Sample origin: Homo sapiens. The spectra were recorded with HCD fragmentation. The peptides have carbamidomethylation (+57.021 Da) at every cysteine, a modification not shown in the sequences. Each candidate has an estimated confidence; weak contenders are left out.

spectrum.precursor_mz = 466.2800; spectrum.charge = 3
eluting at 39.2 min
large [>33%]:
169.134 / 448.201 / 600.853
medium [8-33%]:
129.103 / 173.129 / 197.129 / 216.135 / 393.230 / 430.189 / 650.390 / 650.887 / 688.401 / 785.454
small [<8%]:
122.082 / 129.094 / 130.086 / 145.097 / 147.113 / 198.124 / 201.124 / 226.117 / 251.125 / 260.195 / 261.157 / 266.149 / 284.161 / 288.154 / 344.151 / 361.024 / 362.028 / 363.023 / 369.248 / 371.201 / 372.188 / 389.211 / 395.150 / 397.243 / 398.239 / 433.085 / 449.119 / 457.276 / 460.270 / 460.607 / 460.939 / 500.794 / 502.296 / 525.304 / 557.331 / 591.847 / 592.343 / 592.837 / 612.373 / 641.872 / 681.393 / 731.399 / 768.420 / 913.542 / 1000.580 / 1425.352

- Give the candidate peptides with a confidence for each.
  PVSLSKPSVLQNK (0.99)

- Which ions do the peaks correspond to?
  y1-H2O (129.103), y1-NH3 (130.086), y1 (147.113), a2 (169.134), int. SL-CO (173.129), b2 (197.129), int. SK-H2O (198.124), int. SL (201.124), int. SK (216.135), y2 (261.157), b3-H2O (266.149), b3 (284.161), int. SLS (288.154), a4 (369.248), y3-NH3 (372.188), y3 (389.211), y7(2+) (393.230), b4 (397.243), y8(2+) (457.276), prec-H2O(3+) (460.270), prec-NH3(3+) (460.607), prec-NH3(3+) isotope (460.939), y9(2+) (500.794), y4 (502.296), int. PSVLQ (525.304), y10(2+) (557.331), y11-H2O(2+) (591.847), y11-NH3(2+) (592.343), y11(2+) (600.853), b6 (612.373), y12-NH3(2+) (641.872), y12(2+) (650.390), y12(2+) isotope (650.887), y6 (688.401), y7-NH3 (768.420), y7 (785.454), y8 (913.542), y9 (1000.580)

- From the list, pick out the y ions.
  y1, y2, y3, y4, y6, y7, y8, y9, y10, y11 and y12.